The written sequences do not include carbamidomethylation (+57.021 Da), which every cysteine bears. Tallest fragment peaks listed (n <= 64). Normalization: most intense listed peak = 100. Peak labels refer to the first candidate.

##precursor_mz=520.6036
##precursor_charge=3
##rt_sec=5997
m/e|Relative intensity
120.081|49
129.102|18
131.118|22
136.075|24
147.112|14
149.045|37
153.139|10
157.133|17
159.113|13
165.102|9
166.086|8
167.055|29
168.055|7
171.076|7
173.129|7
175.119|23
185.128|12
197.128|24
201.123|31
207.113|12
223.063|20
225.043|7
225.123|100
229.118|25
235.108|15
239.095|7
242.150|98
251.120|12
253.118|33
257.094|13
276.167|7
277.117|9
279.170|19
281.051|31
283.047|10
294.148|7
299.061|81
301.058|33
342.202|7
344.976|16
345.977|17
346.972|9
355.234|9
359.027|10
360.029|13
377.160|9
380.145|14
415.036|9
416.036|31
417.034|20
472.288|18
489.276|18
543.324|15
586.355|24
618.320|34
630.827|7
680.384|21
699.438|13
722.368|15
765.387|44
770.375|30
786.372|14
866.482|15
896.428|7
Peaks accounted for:
175.119 → y(1) +R
472.288 → y(4) +PSL
543.324 → y(5) +A
680.384 → y(6) +H
866.482 → y(8) +SV
630.827 → y(11)^2 +FGW(kyn)
185.128 → b(2) +IA
157.133 → a(2)
120.081 → immonium F
Proposed peptide: IADFGW(kyn)SVHAPSLR
How sure: tentative, 40%

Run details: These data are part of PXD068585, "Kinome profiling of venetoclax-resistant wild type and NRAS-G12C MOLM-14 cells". The specimen is from Homo sapiens. The sample: strain: MOLM-14; material: cells; genotype: NRAS G12C; extract: multiplexed kinase inhibitor bead enrichment. Digested with trypsin. Tandem mass spectra were obtained on Q Exactive HF by means of HCD fragmentation.